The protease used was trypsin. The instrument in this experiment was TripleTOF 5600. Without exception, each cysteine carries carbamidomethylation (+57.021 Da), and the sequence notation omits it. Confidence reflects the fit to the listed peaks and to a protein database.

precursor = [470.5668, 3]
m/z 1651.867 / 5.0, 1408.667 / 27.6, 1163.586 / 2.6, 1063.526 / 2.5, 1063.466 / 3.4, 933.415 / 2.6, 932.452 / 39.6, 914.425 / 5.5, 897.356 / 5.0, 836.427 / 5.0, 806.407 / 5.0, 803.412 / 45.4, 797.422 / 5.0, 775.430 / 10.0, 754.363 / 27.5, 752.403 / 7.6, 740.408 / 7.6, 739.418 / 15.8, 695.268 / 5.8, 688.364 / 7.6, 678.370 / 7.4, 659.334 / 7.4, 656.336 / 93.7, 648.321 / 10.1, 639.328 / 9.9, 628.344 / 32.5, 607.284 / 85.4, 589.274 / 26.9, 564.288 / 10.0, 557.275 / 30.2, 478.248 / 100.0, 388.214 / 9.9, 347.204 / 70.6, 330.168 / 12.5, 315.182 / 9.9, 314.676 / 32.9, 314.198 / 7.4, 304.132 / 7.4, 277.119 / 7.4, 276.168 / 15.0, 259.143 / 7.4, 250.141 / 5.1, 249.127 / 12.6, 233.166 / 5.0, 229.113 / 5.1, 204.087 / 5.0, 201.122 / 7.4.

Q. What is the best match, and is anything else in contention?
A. DGVREVFEMATR, high

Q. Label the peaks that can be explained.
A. 249.127 internal FE-CO, 259.143 y(2)-NH3, 276.168 y(2), 277.119 internal FE, 304.132 internal MAT, 347.204 y(3), 478.248 y(4), 557.275 b(5), 589.274 y(5)-H2O, 607.284 y(5), 628.344 a(6), 639.328 y(11)-NH3^2+, 656.336 b(6), 754.363 y(6), 803.412 b(7), 914.425 b(8)-H2O, 932.452 b(8)

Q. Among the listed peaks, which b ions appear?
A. b5, b6, b7 and b8.

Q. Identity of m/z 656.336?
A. The signal at m/z 656.336 is annotated b(6): the first 6 residues (DGVREV), charge 1+.